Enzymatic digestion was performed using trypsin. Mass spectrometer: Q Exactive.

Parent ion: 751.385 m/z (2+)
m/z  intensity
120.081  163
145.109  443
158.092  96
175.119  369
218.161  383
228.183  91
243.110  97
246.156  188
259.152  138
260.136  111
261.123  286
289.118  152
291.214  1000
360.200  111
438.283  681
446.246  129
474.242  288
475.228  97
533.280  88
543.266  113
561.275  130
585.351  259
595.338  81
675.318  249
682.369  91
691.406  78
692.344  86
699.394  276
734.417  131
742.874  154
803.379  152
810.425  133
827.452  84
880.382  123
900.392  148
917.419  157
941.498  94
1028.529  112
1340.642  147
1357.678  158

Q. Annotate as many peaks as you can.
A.
y1+: 291.21
y2+: 438.28
y3+: 585.35
y4+: 699.39
y5+: 827.45
y6+: 941.50
y7+: 1028.53
b1+: 246.16
b2+: 360.20
b3+: 474.24
b4+: 561.28
b5+: 675.32
b6+: 803.38
b7+: 917.42
y4-NH3+: 682.37
y5-NH3+: 810.43
b4-H2O+: 543.27
b7-NH3+: 900.39
a1+: 218.16
a3+: 446.25
a4+: 533.28
precursor-NH3++: 742.87
internal-NQ: 243.11
imm. F: 120.08
intact tag: 145.11

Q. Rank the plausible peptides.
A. [+144.1021]-TNNSNQNFFK[+144.1021]
Estimated confidence: almost certain